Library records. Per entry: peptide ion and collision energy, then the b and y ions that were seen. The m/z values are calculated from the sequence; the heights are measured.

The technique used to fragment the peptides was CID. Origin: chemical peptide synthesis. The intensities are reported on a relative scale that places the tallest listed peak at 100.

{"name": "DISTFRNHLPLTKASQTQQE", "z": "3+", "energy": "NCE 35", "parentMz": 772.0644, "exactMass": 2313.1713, "mzs": [229.1183,276.1190,316.1503,404.1776,417.1980,417.7089,460.2276,486.2383,505.2253,542.7803,564.2664,567.2935,591.3067,615.8199,633.2839,647.8488,672.3619,698.3726,720.3159,720.3675,740.8914,762.4201,791.3530,797.9128,797.9387,834.4105,841.4547,875.9634,905.4839,919.4479,949.4976,956.0078,971.4694,1000.0214,1020.0370,1020.4956,1043.5375,1084.0664,1084.5535,1133.5797,1181.6062,1230.6324,1294.6902,1343.7166,1395.7379,1480.7754,1523.8329], "intensities": [1,8,1,1,2,1,2,44,5,96,1,2,7,30,8,11,7,27,10,10,7,20,6,10,10,8,13,2,39,9,6,23,37,4,100,100,27,21,76,3,1,82,1,1,1,1,1], "label": ["b2","y2","b3","y3","b4","b7^2","y8^2","b8^2","y4","b9^2","b5","y10^2","b10^2","y11^2","y5","b11^2","y12^2","b12^2","y6","b6","y13^2","b13^2","y7","y14^2","b14^2","b7","b15^2","y15^2","b16^2","y8","y16^2","b17^2","b8","y17^2","b18^2","y9","y18^2","b19^2","b9","y10","b10","y11","b11","y12","b12","y13","b13"]}

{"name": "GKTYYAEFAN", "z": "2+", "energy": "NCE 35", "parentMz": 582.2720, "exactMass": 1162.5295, "mzs": [186.1237,204.0979,287.1714,351.1663,407.1925,450.2347,480.2089,516.2453,551.2460,553.7613,613.2980,684.3351,714.3093,813.3777,877.3727,960.4462,978.4203,1031.4833,1106.5153], "intensities": [5,11,2,31,1,23,40,9,57,1,52,63,27,65,6,35,10,100,1], "label": ["b2","y2","b3","y3","b7^2","b4","y4","b9^2","y5","y9^2","b5","b6","y6","b7","y7","b8","y8","b9","y9"]}

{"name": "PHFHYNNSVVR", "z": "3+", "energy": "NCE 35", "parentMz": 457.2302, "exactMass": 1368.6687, "mzs": [137.5973,175.1190,187.1315,235.1190,260.1268,274.1874,341.6584,373.2558,382.1874,398.6799,426.2221,460.2878,494.7516,499.2174,519.2463,568.2858,574.3307,598.2858,636.8152,682.3096,688.3737,796.3525,851.4370,910.3954,988.4959,997.4275,1096.4958,1135.5643], "intensities": [1,16,4,40,6,14,18,23,5,69,57,4,14,19,41,100,50,7,36,4,26,4,10,1,2,1,1,1], "label": ["y2^2","y1","y3^2","b2","b4^2","y2","b5^2","y3","b3","b6^2","y7^2","y4","y8^2","b8^2","b4","y9^2","y5","b10^2","y10^2","b5","y6","b6","y7","b7","y8","b8","b9","y9"]}

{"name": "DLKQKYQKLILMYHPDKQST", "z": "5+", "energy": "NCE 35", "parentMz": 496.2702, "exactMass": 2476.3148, "mzs": [179.1103,205.1271,207.0975,229.1183,232.1292,243.1396,259.4816,271.4681,289.6426,302.1678,335.1561,344.8661,357.2133,369.5027,382.5608,388.7187,407.1974,420.2554,444.8921,452.7480,463.2511,482.5868,485.2718,488.2302,516.7955,525.2851,553.7504,555.9847,567.9713,573.3375,578.2780,610.2924,613.3668,622.3257,629.8795,634.0220,666.8345,672.3643,675.3308,686.4216,707.7102,715.0626,723.3765,750.4086,751.9418,757.7488,776.4301,786.7595,787.4240,788.1032,812.3897,833.4734,851.4532,904.4887,932.9849,950.5293,975.4531,1008.0428,1032.5836,1061.0616,1106.4935,1145.6677,1179.6356,1181.6512,1219.5776,1371.8358], "intensities": [1,1,2,7,1,1,1,1,1,3,5,4,2,2,6,3,17,21,14,9,11,9,13,1,19,7,42,11,4,20,14,100,14,24,20,2,28,4,38,5,5,10,10,1,4,3,6,1,5,5,3,23,1,2,1,1,1,1,1,1,1,1,1,1,1,1], "label": ["b3^2","b5^3","y2","b2","y4^2","b4^2","b6^3","y7^3","y5^2","b7^3","y3","b8^3","b3","y9^3","b9^3","b6^2","y10^3","b10^3","y11^3","b7^2","y4","y12^3","b4","y8^2","b8^2","y13^3","y9^2","b13^3","y14^3","b9^2","y5","y10^2","b5","y15^3","b10^2","b15^3","y11^2","b16^3","y6","b11^2","y17^3","b17^3","y12^2","y18^3","b12^2","b18^3","b6","b19^3","y13^2","y19^3","y7","b13^2","y14^2","b7","y15^2","b15^2","y8","b16^2","b8","y17^2","y9","b9","b19^2","y19^2","y10","b11"]}

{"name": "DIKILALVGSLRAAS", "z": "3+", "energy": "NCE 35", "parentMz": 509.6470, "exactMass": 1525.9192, "mzs": [177.0870,179.1103,229.1183,248.1241,259.1583,302.6743,327.7129,331.1850,357.2133,384.2549,404.2252,433.7891,437.2613,462.2999,470.2973,472.7798,517.3093,529.3218,562.3579,583.3813,604.3413,640.4084,649.9114,654.4185,661.3628,675.9270,711.4456,760.4312,767.5026,866.5710,873.5153,923.5924,944.5524,1010.6245,1123.7085], "intensities": [1,1,2,1,1,2,1,8,2,13,10,58,1,28,1,2,7,1,7,2,12,12,1,13,36,31,100,2,53,9,1,2,1,1,1], "label": ["y2","b3^2","b2","y3","y5^2","y6^2","b6^2","y7^2","b3","b7^2","y4","b8^2","y9^2","b9^2","b4","y10^2","y5","y11^2","b11^2","b5","y6","b12^2","y13^2","b6","y7","b13^2","b14^2","y8","b7","b8","y9","b9","y10","b10","b11"]}

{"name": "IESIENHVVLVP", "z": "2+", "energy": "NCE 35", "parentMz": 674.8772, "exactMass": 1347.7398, "mzs": [215.1390,243.1339,328.2231,330.1660,332.2130,412.2009,427.2915,443.2500,510.2979,511.2693,526.3599,553.8138,567.8113,572.2926,617.3455,663.4188,823.3945,906.5043,922.4629,1019.5884,1021.5313,1106.6205,1134.6154,1233.6837,1235.6631], "intensities": [2,1,1,1,1,3,1,1,2,2,2,3,27,1,100,1,1,1,1,1,6,1,12,23,1], "label": ["y2","b2","y3","b3","y6^2","b7^2","y4","b4","y9^2","b9^2","y5","y10^2","b10^2","b5","b11^2","y6","b7","y8","b8","y9","b9","y10","b10","b11","y11"]}